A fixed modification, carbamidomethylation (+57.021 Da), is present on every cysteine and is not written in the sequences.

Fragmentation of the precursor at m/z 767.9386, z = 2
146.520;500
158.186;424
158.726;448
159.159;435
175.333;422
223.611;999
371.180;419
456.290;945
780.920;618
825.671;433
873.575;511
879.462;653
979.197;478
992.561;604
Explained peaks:
y_4	456.29
y_9	992.56
Likeliest peptide: KALTELTGHQPAIR [60%]
Neutral mass: 1533.863 Da

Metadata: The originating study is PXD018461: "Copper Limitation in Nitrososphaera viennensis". Derived from Nitrososphaera viennensis EN76. The study examines how the soil ammonia-oxidizing archaeon Nitrososphaera viennensis responds to copper limitation induced by the chelator TETA. Transcriptomics compared copper-limited and copper-replete cultures. Proteomics covered only two copper-limited cultures harvested on day 13, with no control proteomes. The digesting enzyme was trypsin. The data come from Q Exactive Plus. Charge deconvolution was applied to those fragments whose charge was readable.